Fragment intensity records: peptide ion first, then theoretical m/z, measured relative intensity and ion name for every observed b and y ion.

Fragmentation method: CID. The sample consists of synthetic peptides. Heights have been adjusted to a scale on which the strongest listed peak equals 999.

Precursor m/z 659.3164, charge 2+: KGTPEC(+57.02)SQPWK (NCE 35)
186.124	11	b2+
257.137	14	b5++
287.171	134	b3+
323.171	6	y5++
333.192	86	y2+
384.224	12	b4+
403.187	5	y6++
430.245	692	y3+
444.698	42	b8++
467.708	9	y7++
493.224	44	b9++
513.267	115	b5+
516.234	261	y8++
566.758	206	y9++
586.264	232	b10++
595.269	37	y10++
645.336	104	y5+
673.297	26	b6+
760.329	53	b7+
805.366	245	y6+
888.388	877	b8+
934.409	86	y7+
985.441	79	b9+
1031.462	999	y8+
1132.509	102	y9+
1171.520	399	b10+
1189.531	652	y10+

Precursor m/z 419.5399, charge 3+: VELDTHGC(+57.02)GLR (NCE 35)
173.116	1	y3++
175.119	3	y1+
229.118	219	b2+
253.131	1	y4++
288.203	1	y2+
342.202	14	b3+
345.224	4	y3+
348.172	9	b6++
350.171	8	y6++
376.682	5	b7++
400.695	253	y7++
457.229	44	b4+
458.209	135	y8++
485.208	4	b9++
514.751	999	y9++
541.750	1	b10++
558.277	1	b5+
562.277	21	y5+
579.272	350	y10++
695.336	1	b6+
699.336	2	y6+
800.383	2	y7+
915.410	1	y8+

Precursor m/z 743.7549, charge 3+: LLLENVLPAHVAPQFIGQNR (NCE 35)
209.114	1	y3++
227.175	39	b2+
289.162	9	y2+
294.167	4	y5++
340.259	43	b3+
367.701	4	y6++
417.220	12	y3+
431.730	1	y7++
469.302	43	b4+
474.242	131	y4+
480.257	392	y8++
515.775	26	y9++
550.827	19	b10++
565.309	11	y10++
583.345	33	b5+
587.326	92	y5+
600.361	48	b11++
635.880	199	b12++
669.357	58	y12++
682.413	204	b6+
684.406	25	b13++
717.884	999	y13++
734.394	80	y6+
774.426	970	y14++
795.497	146	b7+
821.969	46	b15++
823.960	216	y15++
862.453	16	y7+
878.511	96	b16++
880.981	467	y16++
892.550	3	b8+
907.022	15	b17++
945.503	422	y17++
959.506	357	y8+
963.587	8	b9+
1002.045	539	y18++
1028.073	8	b19++
1030.543	72	y9+
1100.646	7	b10+
1129.611	12	y10+
1199.715	8	b11+
1266.670	1	y11+
1270.752	105	b12+
1434.760	3	y13+
1495.863	2	b14+
1547.844	1	y14+
1642.932	1	b15+

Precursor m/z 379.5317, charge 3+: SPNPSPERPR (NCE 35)
175.119	2	y1+
185.092	105	b2+
214.640	29	y3++
272.172	6	y2+
279.161	2	y4++
299.135	12	b3+
327.688	29	y5++
371.204	40	y6++
396.188	2	b4+
419.730	999	y7++
428.273	8	y3+
433.212	4	b8++
476.752	486	y8++
481.738	3	b9++
483.220	6	b5+
525.278	60	y9++
557.315	1	y4+
654.368	5	y5+
709.315	2	b7+
741.400	1	y6+
838.453	1	y7+

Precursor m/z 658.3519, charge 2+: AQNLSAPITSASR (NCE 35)
200.103	61	b2+
262.151	12	y2+
314.146	122	b3+
333.188	23	y3+
366.206	12	y7++
420.220	61	y4+
427.230	236	b4+
445.241	9	y9++
514.262	127	b5+
521.268	92	y5+
558.804	90	y11++
585.299	312	b6+
622.833	23	y12++
634.352	18	y6+
682.352	7	b7+
731.405	999	y7+
795.436	43	b8+
802.442	397	y8+
889.474	854	y9+
896.484	40	b9+
983.516	24	b10+
1002.558	113	y10+
1054.553	19	b11+
1116.601	230	y11+
1141.585	11	b12+

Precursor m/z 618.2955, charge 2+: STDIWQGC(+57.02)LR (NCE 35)
175.119	8	y1+
189.087	14	b2+
288.203	40	y2+
304.114	198	b3+
317.160	1	y5++
410.200	40	y6++
417.198	235	b4+
448.234	61	y3+
466.742	12	y7++
505.255	585	y4+
524.256	112	y8++
574.779	22	y9++
603.277	239	b5+
633.314	440	y5+
731.336	199	b6+
788.357	44	b7+
819.393	999	y6+
932.477	102	y7+
948.388	36	b8+
1047.504	125	y8+
1061.472	67	b9+
1148.552	1	y9+

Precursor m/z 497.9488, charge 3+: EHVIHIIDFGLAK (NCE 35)
147.113	29	y1+
166.121	9	y3++
194.631	1	y4++
218.150	48	y2+
240.134	1	b4++
267.109	67	b2+
268.166	14	y5++
308.664	71	b5++
325.679	3	y6++
331.234	14	y3+
365.206	158	b6++
366.177	57	b3+
382.221	46	y7++
388.255	66	y4+
421.748	87	b7++
479.261	114	b4+
507.293	445	y9++
535.324	477	y5+
552.795	7	b9++
563.835	415	y10++
581.306	40	b10++
613.369	776	y11++
616.320	201	b5+
637.848	43	b11++
650.351	843	y6+
673.367	63	b12++
681.898	15	y12++
729.404	38	b6+
763.435	999	y7+
842.488	2	b7+
876.519	221	y8+
957.515	2	b8+
1013.578	16	y9+
1104.584	1	b9+
1126.662	1	y10+
1161.605	5	b10+
1274.689	1	b11+

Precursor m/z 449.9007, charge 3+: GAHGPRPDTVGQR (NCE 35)
129.066	6	b2+
162.077	2	b4++
175.119	51	y1+
230.137	7	y4++
266.125	411	b3+
280.661	14	y5++
288.654	133	b6++
303.178	22	y2+
323.146	330	b4+
338.175	3	y6++
360.199	146	y3+
386.701	49	y7++
394.694	667	b8++
445.217	19	b9++
459.267	49	y4+
464.752	35	y8++
494.752	114	b10++
513.278	999	y9++
523.262	185	b11++
560.315	599	y5+
576.300	22	b6+
587.292	108	b12++
610.318	605	y11++
645.837	1	y12++
675.342	12	y6+
772.395	116	y7+
788.380	3	b8+
889.427	4	b9+
988.496	3	b10+
1045.517	2	b11+

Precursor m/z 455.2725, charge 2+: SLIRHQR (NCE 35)
175.119	433	y1+
201.123	234	b2+
298.672	60	y4++
303.178	178	y2+
304.187	42	b5++
314.207	84	b3+
355.214	125	y5++
368.217	215	b6++
411.756	67	y6++
440.236	999	y3+
470.309	308	b4+
596.338	46	y4+
607.367	304	b5+
709.422	31	y5+
735.426	706	b6+

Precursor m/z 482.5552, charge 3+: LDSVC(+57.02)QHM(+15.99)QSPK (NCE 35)
147.113	1	y1+
166.102	1	y3++
229.118	150	b2+
230.132	12	y4++
244.166	4	y2+
316.150	14	b3+
331.198	2	y3+
372.179	15	y6++
415.219	5	b4+
436.208	10	y7++
459.256	2	y4+
516.224	226	y8++
558.234	1	b9++
565.758	56	y9++
606.292	3	y5+
609.274	999	y10++
650.276	4	b11++
666.787	345	y11++
703.308	1	b6+
743.350	3	y6+
871.409	1	y7+

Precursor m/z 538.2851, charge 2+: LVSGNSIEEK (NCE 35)
213.160	183	b2+
276.155	25	y2+
300.192	19	b3+
357.213	4	b4+
360.182	1	y6++
388.693	7	y7++
405.198	23	y3+
432.209	38	y8++
471.256	8	b5+
481.743	22	y9++
518.282	14	y4+
558.288	5	b6+
605.314	18	y5+
671.372	4	b7+
719.357	25	y6+
776.378	75	y7+
800.415	23	b8+
863.411	999	y8+
929.457	17	b9+
962.479	19	y9+